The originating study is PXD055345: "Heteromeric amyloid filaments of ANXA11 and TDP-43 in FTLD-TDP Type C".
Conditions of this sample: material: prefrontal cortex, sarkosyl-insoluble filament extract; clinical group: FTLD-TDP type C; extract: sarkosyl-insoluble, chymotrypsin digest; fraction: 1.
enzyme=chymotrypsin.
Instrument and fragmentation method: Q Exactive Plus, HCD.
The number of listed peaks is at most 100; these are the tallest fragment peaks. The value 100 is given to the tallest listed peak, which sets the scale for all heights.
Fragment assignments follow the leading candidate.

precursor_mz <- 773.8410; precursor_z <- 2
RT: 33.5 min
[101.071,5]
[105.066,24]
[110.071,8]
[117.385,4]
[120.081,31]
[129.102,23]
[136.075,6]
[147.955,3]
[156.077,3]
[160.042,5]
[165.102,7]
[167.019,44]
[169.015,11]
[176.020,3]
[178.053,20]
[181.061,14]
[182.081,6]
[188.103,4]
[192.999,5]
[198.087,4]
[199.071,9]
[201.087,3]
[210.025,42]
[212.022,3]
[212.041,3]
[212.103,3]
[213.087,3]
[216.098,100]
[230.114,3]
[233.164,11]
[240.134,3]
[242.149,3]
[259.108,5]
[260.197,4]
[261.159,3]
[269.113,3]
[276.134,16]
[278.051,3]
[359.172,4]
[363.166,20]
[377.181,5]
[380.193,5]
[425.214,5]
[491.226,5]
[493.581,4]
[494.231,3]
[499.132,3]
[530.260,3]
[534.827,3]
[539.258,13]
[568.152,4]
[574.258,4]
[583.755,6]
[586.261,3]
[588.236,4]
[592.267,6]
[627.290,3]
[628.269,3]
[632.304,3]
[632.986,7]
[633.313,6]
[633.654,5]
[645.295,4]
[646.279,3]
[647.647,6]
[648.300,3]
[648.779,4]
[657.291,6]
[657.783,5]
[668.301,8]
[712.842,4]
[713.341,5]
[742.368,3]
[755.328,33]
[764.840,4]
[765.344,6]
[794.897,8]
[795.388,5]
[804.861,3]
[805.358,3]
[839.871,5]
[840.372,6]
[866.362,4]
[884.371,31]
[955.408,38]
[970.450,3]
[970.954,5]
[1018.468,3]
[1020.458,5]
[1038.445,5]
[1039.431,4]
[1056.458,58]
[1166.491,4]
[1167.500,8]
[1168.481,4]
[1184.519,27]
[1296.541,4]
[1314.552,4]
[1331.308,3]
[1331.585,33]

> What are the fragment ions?
182.081 -> y1 | 269.113 -> y2 | 425.214 -> y3 | 539.258 -> y4 | 668.301 -> y5 | 755.328 -> y6 | 884.371 -> y7 | 955.408 -> y8 | 1056.458 -> y9 | 1184.519 -> y10 | 1331.585 -> y11 | 216.098 -> b2 | 363.166 -> b3 | 491.226 -> b4 | 592.267 -> b5 | 866.362 -> y7-H2O | 1038.445 -> y9-H2O | 1039.431 -> y9-NH3 | 1166.491 -> y10-H2O | 1167.500 -> y10-NH3 | 583.755 -> y10-H2O 2+ | 1314.552 -> y11-NH3 | 657.291 -> y11-H2O 2+ | 657.783 -> y11-NH3 2+ | 198.087 -> b2-H2O | 199.071 -> b2-NH3 | 574.258 -> b5-H2O | 645.295 -> b6-H2O | 646.279 -> b6-NH3 | 188.103 -> a2 | 764.840 -> p-H2O 2+ | 201.087 -> int(AE) | 212.103 -> int(QT-H2O) | 230.114 -> int(QT) | 276.134 -> int(QF) | 359.172 -> int(FQT-H2O) | 377.181 -> int(FQT) | 101.071 -> imm. Q | 120.081 -> imm. F | 136.075 -> imm. Y | 765.344 -> p-H2O 2+ M+1

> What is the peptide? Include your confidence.
1. SQFQTAESENRSY: confident

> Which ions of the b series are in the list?
b2, b3, b4 and b5.

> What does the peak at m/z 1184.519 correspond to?
m/z 1184.519 represents y10, namely the last 10 residues (QTAESENRSY), charge 1+.